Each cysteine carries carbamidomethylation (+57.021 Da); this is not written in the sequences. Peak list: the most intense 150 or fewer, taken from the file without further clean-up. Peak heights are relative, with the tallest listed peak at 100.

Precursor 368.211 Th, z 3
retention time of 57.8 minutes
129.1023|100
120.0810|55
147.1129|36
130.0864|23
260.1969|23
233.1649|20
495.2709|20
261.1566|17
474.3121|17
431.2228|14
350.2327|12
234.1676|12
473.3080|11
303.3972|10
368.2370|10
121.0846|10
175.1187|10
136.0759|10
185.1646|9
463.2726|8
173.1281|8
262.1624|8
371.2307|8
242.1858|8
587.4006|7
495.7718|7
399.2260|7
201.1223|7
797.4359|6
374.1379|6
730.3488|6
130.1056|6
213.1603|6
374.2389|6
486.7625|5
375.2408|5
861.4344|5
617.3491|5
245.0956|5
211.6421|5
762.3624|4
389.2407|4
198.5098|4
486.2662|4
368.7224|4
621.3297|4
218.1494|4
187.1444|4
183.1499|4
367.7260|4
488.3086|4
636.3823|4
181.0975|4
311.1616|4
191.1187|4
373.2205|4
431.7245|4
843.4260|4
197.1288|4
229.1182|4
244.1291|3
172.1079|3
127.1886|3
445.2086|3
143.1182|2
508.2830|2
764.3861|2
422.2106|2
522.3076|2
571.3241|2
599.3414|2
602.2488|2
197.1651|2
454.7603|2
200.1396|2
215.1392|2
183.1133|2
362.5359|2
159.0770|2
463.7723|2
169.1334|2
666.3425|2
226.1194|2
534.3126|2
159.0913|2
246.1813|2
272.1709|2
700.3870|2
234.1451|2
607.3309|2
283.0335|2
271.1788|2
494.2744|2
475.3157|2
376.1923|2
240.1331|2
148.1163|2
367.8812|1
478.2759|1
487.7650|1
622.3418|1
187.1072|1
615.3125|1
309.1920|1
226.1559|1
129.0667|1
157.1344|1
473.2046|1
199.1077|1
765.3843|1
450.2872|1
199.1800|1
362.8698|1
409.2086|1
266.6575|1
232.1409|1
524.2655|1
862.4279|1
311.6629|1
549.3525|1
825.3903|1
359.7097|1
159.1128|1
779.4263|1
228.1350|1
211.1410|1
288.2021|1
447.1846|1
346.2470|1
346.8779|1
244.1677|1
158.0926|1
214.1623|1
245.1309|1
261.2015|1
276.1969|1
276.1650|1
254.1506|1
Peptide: LKPM[Oxidation]EVELK - almost certain
Modified residues: oxidation on M4
Share of listed intensity explained: 43%
Bond coverage: 8 of 8
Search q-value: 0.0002
Protein: Transmembrane emp24 domain-containing protein 10 (TMED10, A0A2B4RA29)
Protein's organism: Stylophora pistillata
Neutral mass: 1101.611 Da
Assigned peaks: 129.1023 (y1-H2O) | 147.1129 (y1) | 130.0864 (y1-NH3) | 260.1969 (y2) | 495.2709 (y8++) | 431.2228 (y7++) | 463.2726 (y8-CH4SO++) | 371.2307 (y3-H2O) | 242.1858 (b2) | 495.7718 (y8++ isotope) | 399.2260 (y7-CH4SO++) | 797.4359 (y7-CH4SO) | 374.1379 (int PM[Oxidation]E) | 130.1056 (y1-H2O isotope) | 486.7625 (y8-NH3++) | 861.4344 (y7) | 617.3491 (y5) | 389.2407 (y3) | 488.3086 (y4) | 431.7245 (y7++ isotope) | 843.4260 (b7) | 764.3861 (y6) | 599.3414 (y5-H2O) | 602.2488 (int PM[Oxidation]EVE) | 362.5359 (parent-NH3+++) | 463.7723 (y8-CH4SO++ isotope) | 700.3870 (y6-CH4SO) | 148.1163 (y1 isotope) | 615.3125 (b5) | 473.2046 (int PM[Oxidation]EV) | 765.3843 (y6 isotope) | 362.8698 (parent-NH3+++ isotope) | 779.4263 (b7-CH4SO) | 346.8779 (parent-CH4SO+++) | 261.2015 (y2 isotope)

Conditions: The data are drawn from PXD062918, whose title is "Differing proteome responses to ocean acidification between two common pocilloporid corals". Biological source: Stylophora pistillata. Sample conditions: material: whole body tissue; treatment: seawater pCO2 ~480 ppm (control); time: 62 days; medium: seawater at 28 C; method: Q Exactive HF, label-free. For digestion, trypsin was used. Frag. method: HCD.